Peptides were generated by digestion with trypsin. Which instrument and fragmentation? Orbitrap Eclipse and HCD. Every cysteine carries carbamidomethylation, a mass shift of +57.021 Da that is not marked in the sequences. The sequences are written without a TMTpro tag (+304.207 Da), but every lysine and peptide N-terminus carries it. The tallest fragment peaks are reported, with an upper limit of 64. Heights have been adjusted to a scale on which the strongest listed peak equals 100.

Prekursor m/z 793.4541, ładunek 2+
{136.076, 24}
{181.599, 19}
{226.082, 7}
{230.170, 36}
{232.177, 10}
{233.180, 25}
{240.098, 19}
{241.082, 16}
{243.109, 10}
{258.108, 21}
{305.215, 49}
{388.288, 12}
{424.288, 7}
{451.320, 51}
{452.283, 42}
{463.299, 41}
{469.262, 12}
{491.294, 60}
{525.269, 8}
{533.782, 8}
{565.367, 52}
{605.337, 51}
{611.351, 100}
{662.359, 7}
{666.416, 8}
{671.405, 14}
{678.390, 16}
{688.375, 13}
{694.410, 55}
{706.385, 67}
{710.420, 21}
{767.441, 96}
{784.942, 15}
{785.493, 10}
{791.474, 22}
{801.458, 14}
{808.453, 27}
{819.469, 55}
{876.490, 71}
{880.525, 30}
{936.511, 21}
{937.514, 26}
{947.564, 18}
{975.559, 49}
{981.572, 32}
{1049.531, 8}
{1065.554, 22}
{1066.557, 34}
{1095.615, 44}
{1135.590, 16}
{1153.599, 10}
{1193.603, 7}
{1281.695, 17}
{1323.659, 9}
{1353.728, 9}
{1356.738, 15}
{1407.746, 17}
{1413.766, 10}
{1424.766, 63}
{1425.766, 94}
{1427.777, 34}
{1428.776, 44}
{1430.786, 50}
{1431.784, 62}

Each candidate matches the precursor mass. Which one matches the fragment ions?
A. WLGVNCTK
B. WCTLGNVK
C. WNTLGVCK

WNTLGVCK, labeled C. For the b and y ions, the match counts are 4 for A, 4 for B and 14 for C.

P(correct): 99%
Marked peaks: 451.32 y1, 611.35 y2, 710.42 y3, 767.44 y4, 880.53 y5, 981.57 y6, 1095.62 y7, 491.29 b1, 605.34 b2, 706.39 b3, 819.47 b4, 876.49 b5, 975.56 b6, 1135.59 b7, 688.38 b3-H2O, 801.46 b4-H2O, 463.30 a1, 678.39 a3, 791.47 a4, 947.56 a6, 784.94 parent-NH3^2, 305.22 tag ion